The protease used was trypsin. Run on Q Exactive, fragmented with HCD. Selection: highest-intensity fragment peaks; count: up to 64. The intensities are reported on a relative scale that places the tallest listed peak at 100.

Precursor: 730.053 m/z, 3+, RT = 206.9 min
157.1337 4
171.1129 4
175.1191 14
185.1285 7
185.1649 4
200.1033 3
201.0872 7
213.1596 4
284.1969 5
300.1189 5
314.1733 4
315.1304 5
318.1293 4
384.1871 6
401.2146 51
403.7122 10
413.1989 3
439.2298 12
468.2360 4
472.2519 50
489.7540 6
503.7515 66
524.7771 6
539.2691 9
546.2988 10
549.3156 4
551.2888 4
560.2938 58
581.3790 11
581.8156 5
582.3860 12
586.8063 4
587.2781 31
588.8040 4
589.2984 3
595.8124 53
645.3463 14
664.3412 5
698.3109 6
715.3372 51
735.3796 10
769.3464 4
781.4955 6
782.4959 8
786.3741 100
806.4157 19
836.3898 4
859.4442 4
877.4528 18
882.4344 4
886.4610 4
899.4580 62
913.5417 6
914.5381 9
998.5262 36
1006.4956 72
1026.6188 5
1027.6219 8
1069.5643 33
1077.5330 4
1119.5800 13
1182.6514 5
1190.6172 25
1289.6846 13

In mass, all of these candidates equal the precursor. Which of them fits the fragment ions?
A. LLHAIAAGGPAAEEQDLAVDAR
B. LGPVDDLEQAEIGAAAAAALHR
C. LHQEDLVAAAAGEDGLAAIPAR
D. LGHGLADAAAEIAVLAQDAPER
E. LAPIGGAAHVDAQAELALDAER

Final answer: D, LGHGLADAAAEIAVLAQDAPER. Matched b and y ions stand at 2 for A, 2 for B, 6 for C, 26 for D and 2 for E.

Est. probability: 0.99
Fragment assignments:
y7	786.3741
b11	1006.4956
b11++	503.7515
y8	899.4580
b12++	560.2938
b13++	595.8124
y6	715.3372
y3	401.2146
y4	472.2519
y9	998.5262
y10	1069.5643
y5	587.2781
b13	1190.6172
b9	806.4157
b10	877.4528
y1	175.1191
b14++	645.3463
b12	1119.5800
b14	1289.6846
b10++	439.2298
b9++	403.7122
b8	735.3796
int(LA)	185.1285
int(AE)	201.0872
y3-NH3	384.1871
y6-NH3	698.3109
b7	664.3412
y11	1182.6514
int(IAV)	284.1969
int(AQD)	315.1304
b12-H2O++	551.2888
int(LA-CO)	157.1337
int(VL-CO)	185.1649
y7-NH3	769.3464
int(VL)	213.1596
b10-H2O	859.4442
y8-NH3	882.4344
b2	171.1129
int(AEI)	314.1733
b13-H2O++	586.8063
b6	549.3156
int(AQ)	200.1033